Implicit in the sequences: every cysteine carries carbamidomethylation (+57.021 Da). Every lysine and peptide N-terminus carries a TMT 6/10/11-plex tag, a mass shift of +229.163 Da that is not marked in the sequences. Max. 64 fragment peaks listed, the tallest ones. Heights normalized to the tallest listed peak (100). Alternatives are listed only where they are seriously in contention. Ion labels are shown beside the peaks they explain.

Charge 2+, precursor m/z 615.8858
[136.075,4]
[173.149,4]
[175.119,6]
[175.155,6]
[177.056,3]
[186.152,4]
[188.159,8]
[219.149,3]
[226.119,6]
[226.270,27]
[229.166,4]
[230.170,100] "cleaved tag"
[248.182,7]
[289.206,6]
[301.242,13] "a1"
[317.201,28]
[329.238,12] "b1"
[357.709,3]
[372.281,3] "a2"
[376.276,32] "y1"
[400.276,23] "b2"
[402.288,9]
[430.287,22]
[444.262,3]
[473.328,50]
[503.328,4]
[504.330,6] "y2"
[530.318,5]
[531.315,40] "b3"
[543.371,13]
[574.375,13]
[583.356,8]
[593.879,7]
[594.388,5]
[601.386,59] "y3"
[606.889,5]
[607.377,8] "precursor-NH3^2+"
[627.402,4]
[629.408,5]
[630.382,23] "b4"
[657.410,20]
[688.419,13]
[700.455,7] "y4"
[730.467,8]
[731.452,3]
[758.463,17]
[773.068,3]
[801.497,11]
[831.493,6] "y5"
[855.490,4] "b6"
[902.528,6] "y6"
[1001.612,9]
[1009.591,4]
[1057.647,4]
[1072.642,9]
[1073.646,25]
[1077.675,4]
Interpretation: VAMVPQK - near certain, 99%
Mass error: -0.1 ppm
Share of listed intensity explained: 46%
Cleavages seen: 6 of 6
Taxon: Homo sapiens
Neutral mass: 1229.757 Da

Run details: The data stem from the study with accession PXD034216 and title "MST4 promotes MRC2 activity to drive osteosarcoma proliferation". The sample derives from Homo sapiens. Recorded for this sample: strain: SaOS-2; material: osteosarcoma cells; tmt mix: MST4 overexpression and empty vector control, three replicates each. The digesting enzyme was trypsin. For these measurements the instrument was Orbitrap Fusion and fragmentation was done by HCD.